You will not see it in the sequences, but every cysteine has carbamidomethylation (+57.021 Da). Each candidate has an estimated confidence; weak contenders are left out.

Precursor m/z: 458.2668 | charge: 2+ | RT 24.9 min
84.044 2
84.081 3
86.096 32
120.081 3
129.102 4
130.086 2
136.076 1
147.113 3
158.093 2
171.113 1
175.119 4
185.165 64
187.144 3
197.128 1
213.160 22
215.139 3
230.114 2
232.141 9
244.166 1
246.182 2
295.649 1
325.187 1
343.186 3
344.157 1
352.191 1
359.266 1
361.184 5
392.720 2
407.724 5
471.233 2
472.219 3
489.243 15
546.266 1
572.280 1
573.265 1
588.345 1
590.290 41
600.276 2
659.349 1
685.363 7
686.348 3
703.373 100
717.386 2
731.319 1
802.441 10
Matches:
  LVLTQEGR	almost certain, 99%
Modifications: none | Formula: C39H70N12O13 | Share of listed intensity explained: 90% | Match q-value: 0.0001 | Measured neutral mass: 914.519 Da | Residues the ladder does not order: none
Peak identities:
- imm E-H2O, 84.044
- imm L/I, 86.096
- y1-NH3, 158.093
- y1, 175.119
- a2, 185.165
- int(LT-CO), 187.144
- int(LT-H2O), 197.128
- b2, 213.160
- int(LT), 215.139
- int(TQ), 230.114
- y2, 232.141
- y5^2, 295.649
- y6-H2O^2, 343.186
- y3-NH3, 344.157
- y6^2, 352.191
- y3, 361.184
- y7-H2O^2, 392.720
- y4-H2O, 471.233
- y4-NH3, 472.219
- y4, 489.243
- y5-H2O, 572.280
- y5-NH3, 573.265
- y5, 590.290
- y6-H2O, 685.363
- y6-NH3, 686.348
- y6, 703.373
- y7, 802.441

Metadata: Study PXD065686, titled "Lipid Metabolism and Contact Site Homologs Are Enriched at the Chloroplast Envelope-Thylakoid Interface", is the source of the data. The sample was sourced from Lathyrus oleraceus. Sample details: material: chloroplast membrane fraction; extract: sucrose gradient membrane fraction, in-gel tryptic digest. For digestion, trypsin was used. Instrument = Orbitrap Eclipse.